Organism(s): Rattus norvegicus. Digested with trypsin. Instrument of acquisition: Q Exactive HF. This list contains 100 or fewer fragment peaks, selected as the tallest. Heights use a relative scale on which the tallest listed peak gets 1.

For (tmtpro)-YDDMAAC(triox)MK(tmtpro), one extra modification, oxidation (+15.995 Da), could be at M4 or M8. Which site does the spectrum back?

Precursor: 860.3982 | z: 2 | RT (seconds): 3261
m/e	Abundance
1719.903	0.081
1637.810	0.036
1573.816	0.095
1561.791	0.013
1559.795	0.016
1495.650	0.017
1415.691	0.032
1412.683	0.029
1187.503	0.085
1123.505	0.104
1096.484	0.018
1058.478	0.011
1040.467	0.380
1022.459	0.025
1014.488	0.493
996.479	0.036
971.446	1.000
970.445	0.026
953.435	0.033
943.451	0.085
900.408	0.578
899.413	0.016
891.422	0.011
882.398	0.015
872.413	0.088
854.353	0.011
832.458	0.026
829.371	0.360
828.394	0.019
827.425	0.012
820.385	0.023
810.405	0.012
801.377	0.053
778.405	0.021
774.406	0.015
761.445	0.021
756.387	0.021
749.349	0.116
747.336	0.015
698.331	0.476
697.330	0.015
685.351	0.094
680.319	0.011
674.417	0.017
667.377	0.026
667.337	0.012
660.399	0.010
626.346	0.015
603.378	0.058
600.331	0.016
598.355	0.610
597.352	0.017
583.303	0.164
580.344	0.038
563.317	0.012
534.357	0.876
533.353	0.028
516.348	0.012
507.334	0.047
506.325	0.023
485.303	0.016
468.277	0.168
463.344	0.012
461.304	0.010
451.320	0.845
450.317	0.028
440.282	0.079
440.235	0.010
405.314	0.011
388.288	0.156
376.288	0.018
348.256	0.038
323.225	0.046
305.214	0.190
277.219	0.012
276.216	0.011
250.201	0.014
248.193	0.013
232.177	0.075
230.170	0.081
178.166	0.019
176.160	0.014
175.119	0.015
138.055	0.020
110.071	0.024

The modification resides on M8; written in full, (tmtpro)-YDDMAAC(triox)M(ox)K(tmtpro). The observation of y2 at 598.355, b5 at 900.408 and b6 at 971.446 is consistent with M8 and inconsistent with M4.

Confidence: 90%
Ion assignments: 971.446: b6; 534.357: y2-CH4SO; 451.320: y1; 598.355: y2; 900.408: b5; 698.331: b3; 829.371: b4; 305.214: tag ion; 468.277: b1; 583.303: b2; 749.349: y3; 685.351: y3-CH4SO; 872.413: a5; 943.451: a6; 440.282: a1; 801.377: a4; 580.344: y2-H2O; 953.435: b6-H2O; 1022.459: y6; 820.385: y4; 756.387: y4-CH4SO; 828.394: precursor-CH4SO++; 882.398: b5-H2O; 827.425: y5-CH4SO; 891.422: y5; 680.319: b3-H2O